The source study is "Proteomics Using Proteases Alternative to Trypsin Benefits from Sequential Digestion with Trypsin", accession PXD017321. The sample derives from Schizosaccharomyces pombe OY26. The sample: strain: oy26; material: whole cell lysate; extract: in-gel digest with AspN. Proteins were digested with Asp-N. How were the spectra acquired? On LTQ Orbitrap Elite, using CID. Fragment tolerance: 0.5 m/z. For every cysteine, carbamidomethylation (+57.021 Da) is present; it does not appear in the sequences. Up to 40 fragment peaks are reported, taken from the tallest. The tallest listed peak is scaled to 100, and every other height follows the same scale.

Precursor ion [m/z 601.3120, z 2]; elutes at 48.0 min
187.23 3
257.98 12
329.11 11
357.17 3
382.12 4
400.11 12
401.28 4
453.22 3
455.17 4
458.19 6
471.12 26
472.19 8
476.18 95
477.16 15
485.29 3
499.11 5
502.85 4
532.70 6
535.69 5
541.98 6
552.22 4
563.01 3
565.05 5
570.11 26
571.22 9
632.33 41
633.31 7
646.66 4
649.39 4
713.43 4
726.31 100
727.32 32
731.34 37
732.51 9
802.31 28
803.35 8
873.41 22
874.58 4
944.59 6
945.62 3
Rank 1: DAAAAAVRPGTTT (prob. 0.99)
Modifications: none
Molecular formula: C49H84N16O19
Calculated monoisotopic mass: 1200.6099 Da
Precursor mass error: -0.3 ppm
Share of listed intensity explained: 91%
Bond coverage: 6 of 12
Protein's organism: Schizosaccharomyces pombe
Measured neutral mass: 1200.609 Da
Fragment matches: 257.98 -> b3, 329.11 -> b4, 357.17 -> y7-H2O++, 382.12 -> b5-H2O, 400.11 -> b5, 401.28 -> b5 isotope, 453.22 -> b6-H2O, 458.19 -> y5-H2O, 471.12 -> b6, 472.19 -> b6 isotope, 476.18 -> y5, 477.16 -> y5 isotope, 552.22 -> b7-H2O, 570.11 -> b7, 571.22 -> b7 isotope, 632.33 -> y6, 633.31 -> y6 isotope, 713.43 -> y7-H2O, 726.31 -> b8, 727.32 -> b8 isotope, 731.34 -> y7, 732.51 -> y7 isotope, 802.31 -> y8, 803.35 -> y8 isotope, 873.41 -> y9, 874.58 -> y9 isotope, 944.59 -> y10, 945.62 -> y10 isotope